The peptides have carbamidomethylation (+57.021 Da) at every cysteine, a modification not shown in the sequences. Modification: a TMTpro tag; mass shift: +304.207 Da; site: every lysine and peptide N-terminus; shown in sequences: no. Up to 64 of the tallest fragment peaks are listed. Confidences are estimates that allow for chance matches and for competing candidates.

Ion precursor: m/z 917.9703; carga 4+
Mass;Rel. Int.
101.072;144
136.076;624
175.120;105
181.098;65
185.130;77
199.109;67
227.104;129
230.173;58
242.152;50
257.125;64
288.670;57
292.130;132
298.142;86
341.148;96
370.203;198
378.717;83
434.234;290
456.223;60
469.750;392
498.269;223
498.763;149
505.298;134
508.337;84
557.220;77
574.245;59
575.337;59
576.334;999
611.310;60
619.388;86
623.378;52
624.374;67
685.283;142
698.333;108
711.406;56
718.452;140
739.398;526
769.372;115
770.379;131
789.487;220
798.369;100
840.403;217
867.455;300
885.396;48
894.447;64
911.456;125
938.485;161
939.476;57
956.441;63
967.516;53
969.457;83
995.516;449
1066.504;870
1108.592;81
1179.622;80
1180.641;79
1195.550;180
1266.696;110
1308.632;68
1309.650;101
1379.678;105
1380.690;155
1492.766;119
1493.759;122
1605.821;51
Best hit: EAAYQAGLASPENSEQLIIALEPEAASIYCR [secure, 99%]
Intensity explained: 68% | Cleavages seen: 20 of 30 | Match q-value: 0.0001 | Observed mass: 3667.852 Da | Order not shown by the fragments: E1-A2, S10-E12, N13-L17, I28-C30
Assignments: Imm-Q 101.072, Imm-Y 136.076, y1 175.120, int LA 185.130, int PE-28 199.109, int PE 227.104, int QL 242.152, int QAG 257.125, int YQ 292.130, int PEA 298.142, int PEN 341.148, b2 505.298, int PENSE 557.220, b3 576.334, y4 611.310, int PENSEQ 685.283, y5 698.333, a4 711.406, b4 739.398, y6 769.372, y7 840.403, b5 867.455, b6 938.485, a7 967.516, y8 969.457, b7 995.516, y9 1066.504, b8 1108.592, b9 1179.622, y10 1195.550, y11 1308.632, y12 1379.678, y12 iso1 1380.690, b12 1492.766, b12 iso1 1493.759, y14 1605.821

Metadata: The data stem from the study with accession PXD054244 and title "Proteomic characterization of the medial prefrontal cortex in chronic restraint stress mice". The biological material was derived from Mus musculus. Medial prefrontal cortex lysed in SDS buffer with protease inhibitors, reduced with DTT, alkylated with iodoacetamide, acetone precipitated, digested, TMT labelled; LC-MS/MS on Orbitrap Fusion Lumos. Experimental condition: material: medial prefrontal cortex. Proteins were subjected to digestion with trypsin. What were the spectra measured on? Orbitrap Fusion Lumos.